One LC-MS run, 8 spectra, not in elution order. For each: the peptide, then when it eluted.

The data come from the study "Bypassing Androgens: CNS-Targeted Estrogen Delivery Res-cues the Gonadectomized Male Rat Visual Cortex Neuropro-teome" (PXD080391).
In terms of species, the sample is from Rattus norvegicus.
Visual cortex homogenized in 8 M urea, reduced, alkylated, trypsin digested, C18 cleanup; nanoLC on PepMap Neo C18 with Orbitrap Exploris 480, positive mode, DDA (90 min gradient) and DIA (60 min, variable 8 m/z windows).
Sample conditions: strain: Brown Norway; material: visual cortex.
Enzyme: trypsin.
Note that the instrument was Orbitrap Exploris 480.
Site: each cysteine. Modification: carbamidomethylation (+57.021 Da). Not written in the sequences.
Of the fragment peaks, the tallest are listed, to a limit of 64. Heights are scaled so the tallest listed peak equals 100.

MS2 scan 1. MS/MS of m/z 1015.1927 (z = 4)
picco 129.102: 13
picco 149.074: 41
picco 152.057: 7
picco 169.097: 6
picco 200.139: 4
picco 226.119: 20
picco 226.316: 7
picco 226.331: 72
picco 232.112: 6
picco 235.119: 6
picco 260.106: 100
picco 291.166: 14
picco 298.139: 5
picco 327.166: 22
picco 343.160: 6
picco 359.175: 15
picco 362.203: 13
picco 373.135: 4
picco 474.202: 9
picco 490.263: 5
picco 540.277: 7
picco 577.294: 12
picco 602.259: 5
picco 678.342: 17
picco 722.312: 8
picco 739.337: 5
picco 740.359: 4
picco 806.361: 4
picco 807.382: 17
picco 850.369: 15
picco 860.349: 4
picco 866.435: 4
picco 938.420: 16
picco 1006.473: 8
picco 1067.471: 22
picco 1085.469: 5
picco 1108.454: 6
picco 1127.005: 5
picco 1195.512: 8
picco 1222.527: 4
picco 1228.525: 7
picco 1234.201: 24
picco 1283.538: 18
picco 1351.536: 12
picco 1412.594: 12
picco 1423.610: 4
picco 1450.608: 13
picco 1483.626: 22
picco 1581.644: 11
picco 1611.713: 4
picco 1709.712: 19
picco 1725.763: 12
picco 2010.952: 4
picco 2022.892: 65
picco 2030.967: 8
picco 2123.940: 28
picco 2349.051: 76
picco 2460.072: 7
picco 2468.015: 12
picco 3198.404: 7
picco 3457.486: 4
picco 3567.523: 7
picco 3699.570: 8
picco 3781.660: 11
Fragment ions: 291.166 [y3] | 362.203 [y4] | 490.263 [y5] | 577.294 [y6] | 678.342 [y7] | 807.382 [y8] | 938.420 [y9] | 1067.471 [y10] | 1283.538 [y12] | 1412.594 [y13] | 1483.626 [y14] | 1611.713 [y15] | 806.361 [y15^2] | 1725.763 [y16] | 2022.892 [y19] | 2123.940 [y20] | 2349.051 [y22] | 3198.404 [y29] | 3699.570 [y33] | 260.106 [b2] | 359.175 [b3] | 474.202 [b4] | 602.259 [b5] | 860.349 [b7] | 1195.512 [b10] | 1581.644 [b13] | 1709.712 [b14] | 129.102 [y1-H2O] | 2460.072 [y23-NH3] | 1423.610 [y26-NH3^2] | 3567.523 [y32-NH3] | 3781.660 [y34-NH3] | 232.112 [a2] | 169.097 [int PA] | 200.139 [int KA] | 226.119 [int QP] | 235.119 [int PH] | 298.139 [int PAE] | 327.166 [int PQT] | 343.160 [int QVD] | 373.135 [int DQE] | 540.277 [int PAENK] | 722.312 [int PHTEEQ]
Sequences that fit:
1. MQVDQEEPHTEEQQPQTPAENKAESEEMETSQAGSK 99%
Retention time: 44.4 min

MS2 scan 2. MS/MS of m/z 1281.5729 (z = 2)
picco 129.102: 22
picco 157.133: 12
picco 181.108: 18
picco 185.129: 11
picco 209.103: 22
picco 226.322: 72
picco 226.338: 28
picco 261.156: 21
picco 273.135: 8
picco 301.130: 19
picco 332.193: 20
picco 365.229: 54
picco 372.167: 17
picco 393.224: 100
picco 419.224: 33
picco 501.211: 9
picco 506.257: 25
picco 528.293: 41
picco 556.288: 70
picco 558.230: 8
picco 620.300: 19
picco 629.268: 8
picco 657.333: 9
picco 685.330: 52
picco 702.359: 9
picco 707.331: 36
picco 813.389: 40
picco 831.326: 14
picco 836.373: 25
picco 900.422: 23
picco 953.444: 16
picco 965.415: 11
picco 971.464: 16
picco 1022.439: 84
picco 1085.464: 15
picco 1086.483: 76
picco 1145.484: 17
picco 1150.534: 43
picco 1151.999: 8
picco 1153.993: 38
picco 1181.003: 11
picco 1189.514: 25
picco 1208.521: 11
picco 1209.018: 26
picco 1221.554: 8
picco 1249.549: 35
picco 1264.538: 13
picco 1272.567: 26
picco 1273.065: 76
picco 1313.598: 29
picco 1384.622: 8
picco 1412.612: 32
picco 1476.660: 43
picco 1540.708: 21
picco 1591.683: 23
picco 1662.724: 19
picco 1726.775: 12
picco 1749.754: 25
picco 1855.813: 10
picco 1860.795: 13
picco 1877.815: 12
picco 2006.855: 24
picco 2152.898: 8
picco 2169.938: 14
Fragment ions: 261.156 [y2] | 332.193 [y3] | 419.224 [y4] | 506.257 [y5] | 620.300 [y6] | 707.331 [y7] | 836.373 [y8] | 965.415 [y9] | 1022.439 [y10] | 1150.534 [y11] | 1313.598 [y12] | 1476.660 [y13] | 1591.683 [y14] | 1662.724 [y15] | 1749.754 [y16] | 1877.815 [y17] | 2006.855 [y18] | 2169.938 [y19] | 1085.464 [y19^2] | 1153.993 [y20^2] | 1189.514 [y21^2] | 185.129 [b2] | 393.224 [b4] | 556.288 [b5] | 685.330 [b6] | 813.389 [b7] | 900.422 [b8] | 971.464 [b9] | 1086.483 [b10] | 1249.549 [b11] | 1412.612 [b12] | 1540.708 [b13] | 1726.775 [b15] | 1855.813 [b16] | 1208.521 [b22^2] | 129.102 [y1-H2O] | 1860.795 [y17-NH3] | 2152.898 [y19-NH3] | 1145.484 [y20-NH3^2] | 1181.003 [y21-NH3^2] | 953.444 [b9-H2O] | 157.133 [a2] | 365.229 [a4] | 528.293 [a5] | 657.333 [a6] | 1221.554 [a11] | 1384.622 [a12] | 1272.567 [parent-H2O^2] | 1273.065 [parent-NH3^2] | 181.108 [int AH-CO] | 209.103 [int AH] | 273.135 [int HY-CO] | 301.130 [int HY] | 372.167 [int AHY] | 501.211 [int AHYE] | 558.230 [int HYEQ] | 1209.018 [b22^2 isotope]
Sequences that fit:
1. AIAHYEQSADYYKGEESNSSANK 99%
Retention time: 35.9 min

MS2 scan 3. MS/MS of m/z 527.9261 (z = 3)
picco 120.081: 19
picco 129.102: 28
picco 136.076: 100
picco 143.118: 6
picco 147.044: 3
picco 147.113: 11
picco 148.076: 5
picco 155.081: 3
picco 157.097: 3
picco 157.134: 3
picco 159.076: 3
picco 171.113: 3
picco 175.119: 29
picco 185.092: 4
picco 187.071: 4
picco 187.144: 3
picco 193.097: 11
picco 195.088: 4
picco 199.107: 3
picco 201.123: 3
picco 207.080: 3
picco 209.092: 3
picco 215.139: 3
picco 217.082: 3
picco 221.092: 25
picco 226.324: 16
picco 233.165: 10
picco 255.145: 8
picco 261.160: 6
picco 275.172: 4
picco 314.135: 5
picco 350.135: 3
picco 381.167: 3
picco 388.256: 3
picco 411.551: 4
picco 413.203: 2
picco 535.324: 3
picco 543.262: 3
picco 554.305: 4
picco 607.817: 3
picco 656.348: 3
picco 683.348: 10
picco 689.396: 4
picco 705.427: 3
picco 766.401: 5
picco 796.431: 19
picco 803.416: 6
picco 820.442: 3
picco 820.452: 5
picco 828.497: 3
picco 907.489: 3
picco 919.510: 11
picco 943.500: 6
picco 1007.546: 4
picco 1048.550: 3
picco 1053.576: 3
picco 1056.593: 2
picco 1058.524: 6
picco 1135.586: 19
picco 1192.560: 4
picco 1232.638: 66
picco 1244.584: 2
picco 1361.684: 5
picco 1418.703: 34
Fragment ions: 175.119 [y1] | 820.442 [y6] | 919.510 [y7] | 1048.550 [y8] | 1135.586 [y9] | 1232.638 [y10] | 411.551 [y10^3] | 1361.684 [y11] | 1418.703 [y12] | 221.092 [b2] | 350.135 [b3] | 543.262 [y4-NH3] | 656.348 [y5-NH3] | 803.416 [y6-NH3] | 607.817 [y10-H2O^2] | 193.097 [a2] | 157.097 [int PS-CO] | 159.076 [int GE-CO] | 185.092 [int PS] | 187.071 [int GE] | 217.082 [int SE] | 314.135 [int EPS] | 413.203 [int PSEV] | 120.081 [immonium F] | 136.076 [immonium Y]
Sequences that fit:
1. YGEPSEVFINRDR 99%
Looks chimeric with: LFLEEHIR, 2+, precursor 528.80. Ions: 261.160 [b2] | 554.305 [y4] | 683.348 [y5] | 796.431 [y6] | 943.500 [y7]
Retention time: 46.5 min

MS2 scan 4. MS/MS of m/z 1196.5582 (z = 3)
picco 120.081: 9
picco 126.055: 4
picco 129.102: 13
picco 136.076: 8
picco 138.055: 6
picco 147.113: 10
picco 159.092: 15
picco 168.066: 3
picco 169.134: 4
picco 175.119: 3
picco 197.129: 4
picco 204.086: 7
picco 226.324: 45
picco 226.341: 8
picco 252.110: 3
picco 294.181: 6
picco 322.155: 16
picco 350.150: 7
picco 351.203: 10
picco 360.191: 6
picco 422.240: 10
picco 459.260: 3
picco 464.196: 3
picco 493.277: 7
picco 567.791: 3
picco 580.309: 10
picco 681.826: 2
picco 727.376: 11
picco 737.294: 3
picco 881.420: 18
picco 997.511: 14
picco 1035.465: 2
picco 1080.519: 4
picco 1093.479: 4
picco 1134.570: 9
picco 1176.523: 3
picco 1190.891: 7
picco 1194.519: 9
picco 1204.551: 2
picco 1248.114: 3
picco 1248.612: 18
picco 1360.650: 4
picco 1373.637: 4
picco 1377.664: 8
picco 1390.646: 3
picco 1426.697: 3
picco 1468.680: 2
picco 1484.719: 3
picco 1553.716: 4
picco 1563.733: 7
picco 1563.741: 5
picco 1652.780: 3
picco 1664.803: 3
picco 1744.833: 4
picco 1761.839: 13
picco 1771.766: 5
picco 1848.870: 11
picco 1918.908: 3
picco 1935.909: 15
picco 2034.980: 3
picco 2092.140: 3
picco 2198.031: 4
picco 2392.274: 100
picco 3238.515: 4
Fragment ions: 147.113 [y1] | 294.181 [y2] | 351.203 [y3] | 422.240 [y4] | 493.277 [y5] | 580.309 [y6] | 727.376 [y7] | 997.511 [y10] | 1134.570 [y11] | 567.791 [y11^2] | 1248.612 [y12] | 1377.664 [y13] | 1563.733 [y14] | 1664.803 [y15] | 1761.839 [y16] | 881.420 [y16^2] | 1848.870 [y17] | 1935.909 [y18] | 2034.980 [y19] | 2198.031 [y20] | 1248.114 [y23^2] | 3238.515 [y30] | 350.150 [b2] | 464.196 [b3] | 737.294 [b6] | 1093.479 [b9] | 1194.519 [b10] | 1390.646 [b12] | 1553.716 [b13] | 1652.780 [b14] | 129.102 [y1-H2O] | 322.155 [a2] | 1190.891 [parent-NH3^3] | 169.134 [int PV-CO] | 197.129 [int PV] | 252.110 [int NH] | 360.191 [int PVY] | 459.260 [int PVYV] | 120.081 [immonium F] | 136.076 [immonium Y] | 159.092 [immonium W]
Sequences that fit:
1. WYNGTDNKNTPVYVSSPTWENHNGVFSAAGFK 99%
Retention time: 73.6 min

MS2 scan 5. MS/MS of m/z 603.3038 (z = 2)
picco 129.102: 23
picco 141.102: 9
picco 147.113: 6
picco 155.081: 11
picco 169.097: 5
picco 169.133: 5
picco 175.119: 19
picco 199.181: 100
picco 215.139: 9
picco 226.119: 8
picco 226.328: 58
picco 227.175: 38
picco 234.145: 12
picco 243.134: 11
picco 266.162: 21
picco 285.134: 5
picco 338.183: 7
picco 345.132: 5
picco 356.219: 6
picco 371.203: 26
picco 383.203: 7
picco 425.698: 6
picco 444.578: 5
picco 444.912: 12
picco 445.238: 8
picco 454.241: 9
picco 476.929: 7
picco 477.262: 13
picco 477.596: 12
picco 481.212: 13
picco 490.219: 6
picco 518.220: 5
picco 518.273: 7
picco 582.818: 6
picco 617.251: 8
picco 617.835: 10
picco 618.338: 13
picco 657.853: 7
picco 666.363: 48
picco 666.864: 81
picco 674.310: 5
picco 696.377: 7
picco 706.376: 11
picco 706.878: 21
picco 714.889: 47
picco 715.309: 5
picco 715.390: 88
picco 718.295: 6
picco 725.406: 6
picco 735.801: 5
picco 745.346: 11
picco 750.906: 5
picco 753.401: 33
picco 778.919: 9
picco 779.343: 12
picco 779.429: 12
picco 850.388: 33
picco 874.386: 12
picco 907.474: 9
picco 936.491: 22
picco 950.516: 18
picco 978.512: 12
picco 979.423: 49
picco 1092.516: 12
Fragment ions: 234.145 [y2] | 371.203 [y3] | 518.273 [y4] | 850.388 [y7] | 425.698 [y7^2] | 979.423 [y8] | 490.219 [y8^2] | 1092.516 [y9] | 227.175 [b2] | 356.219 [b3] | 481.212 [y8-H2O^2] | 199.181 [a2]
Sequences that fit:
1. LLEACTFHKS 99%
Retention time: 33.3 min

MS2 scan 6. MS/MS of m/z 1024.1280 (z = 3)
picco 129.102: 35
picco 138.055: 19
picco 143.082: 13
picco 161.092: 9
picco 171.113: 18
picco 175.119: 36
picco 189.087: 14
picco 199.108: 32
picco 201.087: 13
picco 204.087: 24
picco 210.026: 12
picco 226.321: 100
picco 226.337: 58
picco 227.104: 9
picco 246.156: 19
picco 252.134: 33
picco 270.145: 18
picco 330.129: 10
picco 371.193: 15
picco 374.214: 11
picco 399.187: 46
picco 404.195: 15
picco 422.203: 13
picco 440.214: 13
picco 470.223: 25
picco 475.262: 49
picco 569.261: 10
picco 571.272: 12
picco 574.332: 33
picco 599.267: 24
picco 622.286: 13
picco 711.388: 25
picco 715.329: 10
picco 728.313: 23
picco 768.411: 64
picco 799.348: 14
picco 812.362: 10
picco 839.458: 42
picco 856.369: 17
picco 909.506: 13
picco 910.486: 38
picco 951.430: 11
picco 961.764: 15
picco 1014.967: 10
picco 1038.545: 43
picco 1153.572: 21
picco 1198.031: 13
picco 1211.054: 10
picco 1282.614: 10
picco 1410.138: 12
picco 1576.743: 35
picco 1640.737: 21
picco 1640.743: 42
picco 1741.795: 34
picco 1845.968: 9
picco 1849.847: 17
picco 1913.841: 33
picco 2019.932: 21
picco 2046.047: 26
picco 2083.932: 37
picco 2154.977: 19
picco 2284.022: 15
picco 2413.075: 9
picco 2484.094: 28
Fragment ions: 175.119 [y1] | 246.156 [y2] | 374.214 [y3] | 475.262 [y4] | 574.332 [y5] | 711.388 [y6] | 768.411 [y7] | 910.486 [y9] | 1038.545 [y10] | 1153.572 [y11] | 1282.614 [y12] | 715.329 [y13^2] | 1640.743 [y15] | 1741.795 [y16] | 1913.841 [y18] | 2083.932 [y20] | 2154.977 [y21] | 2284.022 [y22] | 2413.075 [y23] | 2484.094 [y24] | 189.087 [b2] | 1576.743 [y15-CH4SO] | 812.362 [y15-NH3^2] | 1849.847 [y18-CH4SO] | 1198.031 [y23-H2O^2] | 440.214 [b5-H2O] | 569.261 [b6-H2O] | 161.092 [a2] | 143.082 [int AA] | 171.113 [int GI] | 199.108 [int TP] | 201.087 [int AE] | 252.134 [int PTA-H2O] | 270.145 [int PTA] | 330.129 [int EAE] | 371.193 [int TPTA] | 399.187 [int PTAE] | 470.223 [int PTAEA] | 599.267 [int PTAEAE]
Sequences that fit:
1. STPTAEAEEAGIGDTPNM(ox)EDQAAGHVTQAR 99%
Retention time: 56.7 min

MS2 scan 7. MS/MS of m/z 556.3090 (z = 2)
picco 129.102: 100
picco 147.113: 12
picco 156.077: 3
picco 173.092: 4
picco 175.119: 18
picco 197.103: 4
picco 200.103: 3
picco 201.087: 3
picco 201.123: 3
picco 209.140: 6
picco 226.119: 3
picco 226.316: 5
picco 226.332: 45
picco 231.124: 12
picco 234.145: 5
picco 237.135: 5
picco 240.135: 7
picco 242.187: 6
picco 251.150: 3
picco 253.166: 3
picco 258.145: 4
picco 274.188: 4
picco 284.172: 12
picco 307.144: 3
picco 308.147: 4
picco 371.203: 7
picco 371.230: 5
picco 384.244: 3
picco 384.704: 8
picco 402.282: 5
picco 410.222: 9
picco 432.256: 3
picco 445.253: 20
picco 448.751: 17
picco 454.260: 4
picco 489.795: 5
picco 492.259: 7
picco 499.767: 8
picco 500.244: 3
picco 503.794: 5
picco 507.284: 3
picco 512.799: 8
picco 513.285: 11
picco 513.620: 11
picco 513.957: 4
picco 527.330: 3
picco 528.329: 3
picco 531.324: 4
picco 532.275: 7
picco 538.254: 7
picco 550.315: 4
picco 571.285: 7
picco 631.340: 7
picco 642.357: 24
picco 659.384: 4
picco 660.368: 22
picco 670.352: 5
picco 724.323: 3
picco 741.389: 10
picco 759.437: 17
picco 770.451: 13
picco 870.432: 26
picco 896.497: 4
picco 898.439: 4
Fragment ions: 147.113 [y1] | 234.145 [y2] | 371.203 [y3] | 500.244 [y4] | 571.285 [y5] | 670.352 [y6] | 741.389 [y7] | 870.432 [y8] | 499.767 [y9^2] | 242.187 [b2] | 371.230 [b3] | 129.102 [y1-H2O]
Sequences that fit:
1. LKEAVAEHSK 99%
Retention time: 8.1 min

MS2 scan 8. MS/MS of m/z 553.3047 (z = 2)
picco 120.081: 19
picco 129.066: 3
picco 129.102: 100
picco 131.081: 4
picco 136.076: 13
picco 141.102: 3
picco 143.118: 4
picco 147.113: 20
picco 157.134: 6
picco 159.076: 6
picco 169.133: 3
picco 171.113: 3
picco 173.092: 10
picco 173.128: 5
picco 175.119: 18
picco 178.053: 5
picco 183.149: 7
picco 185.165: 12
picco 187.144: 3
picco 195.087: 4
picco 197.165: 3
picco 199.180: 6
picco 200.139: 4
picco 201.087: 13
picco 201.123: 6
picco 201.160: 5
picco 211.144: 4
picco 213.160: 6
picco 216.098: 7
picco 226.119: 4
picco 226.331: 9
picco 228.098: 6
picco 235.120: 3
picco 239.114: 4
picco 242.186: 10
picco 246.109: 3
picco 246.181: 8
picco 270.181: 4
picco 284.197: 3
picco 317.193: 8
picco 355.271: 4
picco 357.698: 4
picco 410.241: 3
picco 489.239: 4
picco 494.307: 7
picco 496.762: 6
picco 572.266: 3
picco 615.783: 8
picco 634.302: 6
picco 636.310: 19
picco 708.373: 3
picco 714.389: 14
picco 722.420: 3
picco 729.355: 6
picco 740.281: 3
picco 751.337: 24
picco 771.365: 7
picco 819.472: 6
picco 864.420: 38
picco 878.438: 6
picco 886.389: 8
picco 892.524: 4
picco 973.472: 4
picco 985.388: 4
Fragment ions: 175.119 [y1] | 317.193 [y3] | 489.239 [y5] | 636.310 [y6] | 751.337 [y7] | 864.420 [y8] | 496.762 [y9^2] | 242.186 [b2] | 355.271 [b3] | 120.081 [immonium F]
Sequences that fit:
1. LKIDFGDAAR 99%
Retention time: 47.1 min